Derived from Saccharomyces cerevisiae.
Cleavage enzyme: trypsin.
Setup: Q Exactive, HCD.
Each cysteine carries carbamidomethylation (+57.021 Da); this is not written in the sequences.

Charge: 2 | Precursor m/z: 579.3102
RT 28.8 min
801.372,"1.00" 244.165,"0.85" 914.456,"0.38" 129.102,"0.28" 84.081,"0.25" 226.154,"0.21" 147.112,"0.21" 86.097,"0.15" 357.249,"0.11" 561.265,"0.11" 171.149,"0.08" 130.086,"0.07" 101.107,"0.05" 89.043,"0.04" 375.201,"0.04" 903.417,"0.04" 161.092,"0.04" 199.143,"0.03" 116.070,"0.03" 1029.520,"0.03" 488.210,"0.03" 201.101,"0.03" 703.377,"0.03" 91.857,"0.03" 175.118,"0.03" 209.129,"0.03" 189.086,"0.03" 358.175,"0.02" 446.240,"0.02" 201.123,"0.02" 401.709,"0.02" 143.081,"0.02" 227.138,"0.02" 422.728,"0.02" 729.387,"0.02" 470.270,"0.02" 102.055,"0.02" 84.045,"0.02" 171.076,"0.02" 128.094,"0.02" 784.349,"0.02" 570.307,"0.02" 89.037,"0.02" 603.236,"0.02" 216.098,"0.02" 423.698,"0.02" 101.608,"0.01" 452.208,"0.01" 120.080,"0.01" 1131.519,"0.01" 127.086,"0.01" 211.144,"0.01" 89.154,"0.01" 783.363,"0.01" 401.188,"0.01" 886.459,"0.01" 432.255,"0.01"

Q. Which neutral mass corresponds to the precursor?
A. Using (m/z − 1.00728) × 2, the mass is 1156.606 Da.

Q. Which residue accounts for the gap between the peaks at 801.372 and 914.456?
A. The spacing comes out at 113.084. That corresponds to leucine or isoleucine (L/I), residue mass 113.084.

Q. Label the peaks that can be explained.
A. 147.11 = y1 +K, 244.17 = y2 +P, 357.25 = y3 +I, 422.73 = y7 2+, 199.14 = b2 +VV, 470.27 = b4 +DR, 801.37 = b7 +ESD, 401.19 = b7 2+, 914.46 = b8 +I, 129.10 = y1-H2O, 130.09 = y1-NH3, 226.15 = y2-H2O, 227.14 = y2-NH3, 783.36 = b7-H2O, 784.35 = b7-NH3, 171.15 = a2, 886.46 = a8, 570.31 = precursor-H2O 2+, 211.14 = internal IP, 488.21 = internal DRES, 84.05 = immonium E-H2O, 84.08 = immonium K-NH3, 86.10 = immonium L/I, 101.11 = immonium K, 102.06 = immonium E

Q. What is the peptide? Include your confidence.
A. VVDRESDIPK
Conf.: 99%
Also possible: none

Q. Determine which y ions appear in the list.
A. y1, y2, y3 and y7.